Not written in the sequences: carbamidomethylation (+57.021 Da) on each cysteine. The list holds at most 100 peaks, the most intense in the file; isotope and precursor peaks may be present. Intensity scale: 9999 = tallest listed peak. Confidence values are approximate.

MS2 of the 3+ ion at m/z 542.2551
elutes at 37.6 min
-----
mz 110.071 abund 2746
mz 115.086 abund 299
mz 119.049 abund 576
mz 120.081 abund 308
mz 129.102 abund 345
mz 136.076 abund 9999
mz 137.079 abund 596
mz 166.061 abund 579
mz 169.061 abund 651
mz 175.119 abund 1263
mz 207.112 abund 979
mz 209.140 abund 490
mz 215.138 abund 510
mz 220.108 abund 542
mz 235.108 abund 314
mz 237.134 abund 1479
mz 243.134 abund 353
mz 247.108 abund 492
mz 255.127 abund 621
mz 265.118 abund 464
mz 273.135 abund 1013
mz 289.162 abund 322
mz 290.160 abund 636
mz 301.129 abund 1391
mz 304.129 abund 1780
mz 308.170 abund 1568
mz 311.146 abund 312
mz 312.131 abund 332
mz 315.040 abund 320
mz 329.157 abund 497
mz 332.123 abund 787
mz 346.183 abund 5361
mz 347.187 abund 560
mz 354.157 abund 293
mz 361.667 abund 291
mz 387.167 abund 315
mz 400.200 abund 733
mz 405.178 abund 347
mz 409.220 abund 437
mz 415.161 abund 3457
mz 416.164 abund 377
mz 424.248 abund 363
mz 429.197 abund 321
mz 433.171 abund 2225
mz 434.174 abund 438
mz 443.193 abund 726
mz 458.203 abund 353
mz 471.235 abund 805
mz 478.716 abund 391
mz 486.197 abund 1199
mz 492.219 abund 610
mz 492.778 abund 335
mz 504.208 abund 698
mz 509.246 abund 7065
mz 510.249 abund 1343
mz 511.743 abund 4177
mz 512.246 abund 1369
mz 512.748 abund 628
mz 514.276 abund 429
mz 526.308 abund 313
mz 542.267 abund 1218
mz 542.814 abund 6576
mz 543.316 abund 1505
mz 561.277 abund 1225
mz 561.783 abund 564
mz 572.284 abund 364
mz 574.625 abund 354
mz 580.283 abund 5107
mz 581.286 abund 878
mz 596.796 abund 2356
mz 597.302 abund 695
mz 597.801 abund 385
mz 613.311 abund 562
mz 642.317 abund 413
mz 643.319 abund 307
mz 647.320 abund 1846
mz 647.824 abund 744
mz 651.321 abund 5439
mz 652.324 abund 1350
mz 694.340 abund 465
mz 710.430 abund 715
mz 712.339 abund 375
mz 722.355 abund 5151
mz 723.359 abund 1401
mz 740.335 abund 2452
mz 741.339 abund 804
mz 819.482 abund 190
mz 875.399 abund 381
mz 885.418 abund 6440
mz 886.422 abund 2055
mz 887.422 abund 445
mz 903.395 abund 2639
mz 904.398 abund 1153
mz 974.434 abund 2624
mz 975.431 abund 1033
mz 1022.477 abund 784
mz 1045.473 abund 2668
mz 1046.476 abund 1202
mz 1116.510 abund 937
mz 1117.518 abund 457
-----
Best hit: [-17.0265]-QGYTAVHYAAAYGNR
Posterior probability: 99%
Next best: -
PTMs: cyclisation to pyroglutamate on the N-terminus | Molecular formula: C73H101N21O22 | Theoretical neutral mass: 1623.7430 Da | Precursor mass error: +0.3 ppm | Measured neutral mass: 1623.743 Da
Assignments:
- imm H, 110.071
- imm Y, 136.076
- imm Y M+1, 137.079
- b2, 169.061
- y1, 175.119
- internal YA-CO, 207.112
- internal VH-CO, 209.140
- internal YA, 235.108
- internal VH, 237.134
- internal YT-H2O, 247.108
- y4^2+, 255.127
- internal YT, 265.118
- internal HY-CO, 273.135
- y2, 289.162
- internal HY, 301.129
- a3, 304.129
- internal AVH, 308.170
- y3-NH3, 329.157
- b3, 332.123
- y3, 346.183
- y3 M+1, 347.187
- b7-H2O^2+, 361.667
- internal VHY, 400.200
- a4, 405.178
- internal TAVH, 409.220
- b4-H2O, 415.161
- b4-H2O M+1, 416.164
- b4, 433.171
- b4 M+1, 434.174
- b8-H2O^2+, 443.193
- internal AVHY, 471.235
- b9-H2O^2+, 478.716
- b5-H2O, 486.197
- y4-NH3, 492.219
- b5, 504.208
- y4, 509.246
- y4 M+1, 510.249
- y9^2+, 511.743
- y9^2+ M+1, 512.246
- y9^2+ M+2, 512.748
- y10^2+, 561.277
- y10^2+ M+1, 561.783
- y5, 580.283
- y5 M+1, 581.286
- y11^2+, 596.796
- y11^2+ M+1, 597.302
- y11^2+ M+2, 597.801
- y12^2+, 647.320
- y12^2+ M+1, 647.824
- y6, 651.321
- y6 M+1, 652.324
- a7, 712.339
- y7, 722.355
- y7 M+1, 723.359
- b7, 740.335
- b7 M+1, 741.339
- a8, 875.399
- y8, 885.418
- y8 M+1, 886.422
- y8 M+2, 887.422
- b8, 903.395
- b8 M+1, 904.398
- b9, 974.434
- b9 M+1, 975.431
- y9, 1022.477
- b10, 1045.473
- b10 M+1, 1046.476
- b11, 1116.510
- b11 M+1, 1117.518

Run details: The sample comes from Homo sapiens. The protease here was trypsin. Fragmentation = HCD.